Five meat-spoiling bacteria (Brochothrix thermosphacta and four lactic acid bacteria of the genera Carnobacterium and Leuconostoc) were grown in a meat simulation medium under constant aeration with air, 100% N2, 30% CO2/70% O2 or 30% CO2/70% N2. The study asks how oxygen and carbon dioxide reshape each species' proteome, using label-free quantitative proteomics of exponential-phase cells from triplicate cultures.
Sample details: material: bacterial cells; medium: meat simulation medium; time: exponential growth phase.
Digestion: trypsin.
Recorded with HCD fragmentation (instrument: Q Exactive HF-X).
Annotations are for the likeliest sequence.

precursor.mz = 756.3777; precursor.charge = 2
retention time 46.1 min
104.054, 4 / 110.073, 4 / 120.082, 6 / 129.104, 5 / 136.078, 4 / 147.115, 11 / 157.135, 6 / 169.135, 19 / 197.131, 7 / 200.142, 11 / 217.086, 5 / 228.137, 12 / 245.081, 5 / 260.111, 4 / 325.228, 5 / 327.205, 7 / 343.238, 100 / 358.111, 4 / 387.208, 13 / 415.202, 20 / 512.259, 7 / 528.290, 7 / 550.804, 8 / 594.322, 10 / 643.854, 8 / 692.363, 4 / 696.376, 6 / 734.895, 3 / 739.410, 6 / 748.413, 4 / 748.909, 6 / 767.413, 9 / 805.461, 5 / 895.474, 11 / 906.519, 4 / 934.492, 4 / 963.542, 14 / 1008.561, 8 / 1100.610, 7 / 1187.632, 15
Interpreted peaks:
696.38: y6
767.41: y7
895.47: y8
1008.56: y9
245.08: b2
358.11: b3-18
217.09: a2
104.05: immonium M
136.08: immonium Y
Candidate peptides:
- EDMQLQATYSLGR (high, 90%)
Modified residues: none; Precursor mass error: +21.3 ppm; Intensity explained: 14%; Bond coverage: 5 of 12; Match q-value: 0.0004; Residues the ladder does not order: E1-D2, M3-Q4, T8-R13